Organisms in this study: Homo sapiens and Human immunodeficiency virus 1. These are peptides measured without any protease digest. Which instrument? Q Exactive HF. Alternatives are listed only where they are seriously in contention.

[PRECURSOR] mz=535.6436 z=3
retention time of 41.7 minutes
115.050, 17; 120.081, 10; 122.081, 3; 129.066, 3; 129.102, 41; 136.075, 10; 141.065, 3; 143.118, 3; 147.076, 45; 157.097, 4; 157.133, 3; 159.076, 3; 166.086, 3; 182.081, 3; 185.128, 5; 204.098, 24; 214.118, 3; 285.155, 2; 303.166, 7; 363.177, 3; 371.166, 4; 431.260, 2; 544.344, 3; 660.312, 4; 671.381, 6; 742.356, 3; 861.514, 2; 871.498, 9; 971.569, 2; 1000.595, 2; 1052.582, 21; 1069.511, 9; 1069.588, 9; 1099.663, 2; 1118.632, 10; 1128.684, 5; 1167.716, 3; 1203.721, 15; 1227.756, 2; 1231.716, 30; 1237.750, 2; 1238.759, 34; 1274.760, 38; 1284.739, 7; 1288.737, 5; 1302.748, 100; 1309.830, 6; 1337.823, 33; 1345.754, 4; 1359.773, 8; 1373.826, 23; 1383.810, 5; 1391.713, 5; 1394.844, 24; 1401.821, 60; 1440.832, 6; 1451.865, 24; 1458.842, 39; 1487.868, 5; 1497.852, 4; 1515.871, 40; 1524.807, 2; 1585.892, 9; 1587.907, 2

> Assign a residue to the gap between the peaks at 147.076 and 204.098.
Delta = 57.022; match: glycine (G) (residue mass 57.021).

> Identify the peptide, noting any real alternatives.
SSKKLTGRLM[+15.9949]LAVGGA
Confidence in the match: secure, 99%

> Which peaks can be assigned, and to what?
int GG 115.050, y2-H2O 129.066, int VG-CO 129.102, int TG-H2O 141.065, y2 147.076, int VG 157.097, int LA-CO 157.133, int TG 159.076, int LA 185.128, y3 204.098, int VGG 214.118, b3-H2O 285.155, b3 303.166, b4 431.260, b5 544.344, b10 1118.632, b11-CH4SO 1167.716, a11 1203.721, b11 1231.716, y13-CH4SO 1238.759, a12 1274.760, b12-H2O 1284.739, b12 1302.748, b13-CH4SO 1337.823, a13 1373.826, b13-H2O 1383.810, b14-CH4SO 1394.844, b13 1401.821, b14-H2O 1440.832, b15-CH4SO 1451.865, b14 1458.842, a15 1487.868, b15-H2O 1497.852, b15 1515.871

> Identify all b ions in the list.
b3, b4, b5, b10, b11, b12, b13, b14 and b15.

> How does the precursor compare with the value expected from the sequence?
Calculation gives m/z 535.6433, hence an error of +0.6 ppm.